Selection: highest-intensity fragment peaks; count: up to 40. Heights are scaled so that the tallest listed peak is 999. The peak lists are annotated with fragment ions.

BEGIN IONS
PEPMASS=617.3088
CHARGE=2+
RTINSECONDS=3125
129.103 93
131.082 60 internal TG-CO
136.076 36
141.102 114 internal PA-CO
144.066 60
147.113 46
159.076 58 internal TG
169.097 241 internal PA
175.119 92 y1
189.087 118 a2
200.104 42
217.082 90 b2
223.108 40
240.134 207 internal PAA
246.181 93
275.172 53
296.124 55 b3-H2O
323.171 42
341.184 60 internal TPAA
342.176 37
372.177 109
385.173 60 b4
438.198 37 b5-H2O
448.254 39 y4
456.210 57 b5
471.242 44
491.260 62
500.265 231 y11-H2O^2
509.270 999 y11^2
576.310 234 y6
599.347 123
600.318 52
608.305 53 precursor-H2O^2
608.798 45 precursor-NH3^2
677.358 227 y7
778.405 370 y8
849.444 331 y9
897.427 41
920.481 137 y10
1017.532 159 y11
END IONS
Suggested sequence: DTPAATTGATTAR, secure
Elemental formula: C49H84N16O21
Precursor error: +2.7 ppm
Matched intensity: 81%
Backbone bonds with an ion: 8 of 12
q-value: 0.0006

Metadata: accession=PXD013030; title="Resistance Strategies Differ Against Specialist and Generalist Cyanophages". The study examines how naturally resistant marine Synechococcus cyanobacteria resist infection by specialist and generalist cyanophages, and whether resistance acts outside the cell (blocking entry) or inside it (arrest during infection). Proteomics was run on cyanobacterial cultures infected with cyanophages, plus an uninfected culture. The sample: organism: Synechococcus; treatment: cyanophage infection. The digesting enzyme was trypsin. Fragmentation: HCD; instrument: Q Exactive.